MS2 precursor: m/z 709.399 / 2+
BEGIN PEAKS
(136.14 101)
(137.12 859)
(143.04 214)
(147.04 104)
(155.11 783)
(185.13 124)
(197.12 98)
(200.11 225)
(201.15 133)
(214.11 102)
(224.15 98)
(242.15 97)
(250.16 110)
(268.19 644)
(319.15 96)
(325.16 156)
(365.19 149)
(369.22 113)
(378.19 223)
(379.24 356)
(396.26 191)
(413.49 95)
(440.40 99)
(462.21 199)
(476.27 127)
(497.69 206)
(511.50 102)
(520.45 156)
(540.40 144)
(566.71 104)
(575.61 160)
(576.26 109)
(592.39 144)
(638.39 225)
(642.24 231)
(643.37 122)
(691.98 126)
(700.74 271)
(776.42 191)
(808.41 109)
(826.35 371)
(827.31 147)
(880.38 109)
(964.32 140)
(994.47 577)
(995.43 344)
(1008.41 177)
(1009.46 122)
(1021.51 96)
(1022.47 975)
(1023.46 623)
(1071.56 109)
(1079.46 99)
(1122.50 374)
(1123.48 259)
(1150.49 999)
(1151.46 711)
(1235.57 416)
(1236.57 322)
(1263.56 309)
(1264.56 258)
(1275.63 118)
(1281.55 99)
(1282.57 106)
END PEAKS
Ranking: {"AAGFER(+10.01)PSPVQLK(+8.01)": 0.99}
Modified residues: a heavy SILAC label on R6 and a heavy SILAC label on K13 | Chemical formula: C51[13C]12H102N12[15N]6O18 | Monoisotopic mass: 1416.7844 Da | Matched intensity: 60% | Source protein: Probable ATP-dependent RNA helicase DDX20 (DDX20, Q9UHI6) | Protein's organism: Homo sapiens | Observed mass: 1416.783 Da | Residues whose order the peaks leave open: P7-S8, P9-V10
Peaks accounted for:
BEGIN PEAKS
(136.14 101) <?>
(137.12 859) <y1-H2O>
(143.04 214) <b2>
(147.04 104) <?>
(155.11 783) <y1>
(185.13 124) <?>
(197.12 98) <?>
(200.11 225) <b3>
(201.15 133) <?>
(214.11 102) <?>
(224.15 98) <?>
(242.15 97) <?>
(250.16 110) <y2-H2O>
(268.19 644) <y2>
(319.15 96) <a4>
(325.16 156) <?>
(365.19 149) <?>
(369.22 113) <?>
(378.19 223) <y3-H2O>
(379.24 356) <y3-NH3>
(396.26 191) <y3>
(413.49 95) <?>
(440.40 99) <?>
(462.21 199) <?>
(476.27 127) <b5>
(497.69 206) <?>
(511.50 102) <?>
(520.45 156) <?>
(540.40 144) <?>
(566.71 104) <?>
(575.61 160) <?>
(576.26 109) <?>
(592.39 144) <y5>
(638.39 225) <y11 2+>
(642.24 231) <b6>
(643.37 122) <b6 13C>
(691.98 126) <?>
(700.74 271) <?>
(776.42 191) <y7>
(808.41 109) <b8-H2O>
(826.35 371) <b8>
(827.31 147) <b8 13C>
(880.38 109) <?>
(964.32 140) <?>
(994.47 577) <?>
(995.43 344) <?>
(1008.41 177) <?>
(1009.46 122) <?>
(1021.51 96) <?>
(1022.47 975) <b10>
(1023.46 623) <b10 13C>
(1071.56 109) <y9>
(1079.46 99) <?>
(1122.50 374) <?>
(1123.48 259) <?>
(1150.49 999) <b11>
(1151.46 711) <b11 13C>
(1235.57 416) <?>
(1236.57 322) <?>
(1263.56 309) <b12>
(1264.56 258) <b12 13C>
(1275.63 118) <y11>
(1281.55 99) <?>
(1282.57 106) <?>
END PEAKS

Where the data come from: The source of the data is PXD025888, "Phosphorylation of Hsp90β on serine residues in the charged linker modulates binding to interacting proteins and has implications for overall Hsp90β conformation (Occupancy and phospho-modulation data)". The biological source of the sample is Homo sapiens. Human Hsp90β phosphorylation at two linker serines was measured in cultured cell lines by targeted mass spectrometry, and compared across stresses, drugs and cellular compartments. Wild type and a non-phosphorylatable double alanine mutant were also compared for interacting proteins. The instrument was Orbitrap Fusion. Fragment m/z values are accurate only to about 0.5.